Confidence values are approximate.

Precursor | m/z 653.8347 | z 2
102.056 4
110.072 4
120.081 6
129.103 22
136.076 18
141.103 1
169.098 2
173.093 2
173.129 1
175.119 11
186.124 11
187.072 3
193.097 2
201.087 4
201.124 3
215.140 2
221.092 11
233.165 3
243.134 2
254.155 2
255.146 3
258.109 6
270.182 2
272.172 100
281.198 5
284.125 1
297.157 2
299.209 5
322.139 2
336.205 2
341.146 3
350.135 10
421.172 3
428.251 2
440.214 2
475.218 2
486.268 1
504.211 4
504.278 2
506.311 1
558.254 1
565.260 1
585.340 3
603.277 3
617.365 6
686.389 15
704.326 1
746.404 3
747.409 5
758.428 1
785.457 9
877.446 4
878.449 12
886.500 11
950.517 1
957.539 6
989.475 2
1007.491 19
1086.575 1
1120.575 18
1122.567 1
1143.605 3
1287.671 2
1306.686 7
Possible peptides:
* YGEATVTVVDPR [99%]
PTMs: none; Elemental formula: C57H91N15O20; Calculated mass: 1305.6565 Da; Mass error: -1.2 ppm; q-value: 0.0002; Protein match: NADH dehydrogenase-like protein (SRIMR7_24625, A0ABY3Z4U6); Location: 13-24; Taxon: Streptomyces rimosus; Order not shown by the fragments: V9-D10
Ion assignments:
* 272.172 = y2
* 136.076 = immonium Y
* 686.389 = y6
* 221.092 = b2
* 175.119 = y1
* 886.500 = y8
* 350.135 = b3
* 785.457 = y7
* 957.539 = y9
* 258.109 = internal GEA
* 102.056 = immonium E
* 201.087 = internal EA
* 504.211 = b5-H2O
* 421.172 = b4
* 255.146 = y2-NH3
* 187.072 = internal GE
* 1143.605 = y11
* 585.340 = y5
* 603.277 = b6-H2O
* 201.124 = internal TV
* 193.097 = a2
* 322.139 = a3
* 173.093 = internal AT
* 704.326 = b7-H2O
* 173.129 = internal TV-CO
* 486.268 = y4
* 1086.575 = y10

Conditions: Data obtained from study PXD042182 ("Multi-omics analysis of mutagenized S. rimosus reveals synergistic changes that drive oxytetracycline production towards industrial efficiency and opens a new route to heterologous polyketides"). The biological source of the sample is Streptomyces rimosus subsp. rimosus. The digestion used trypsin. Source instrument: Q Exactive HF. These are deconvoluted peaks, so an ion of higher charge, the precursor included, can appear at its 1+ m/z.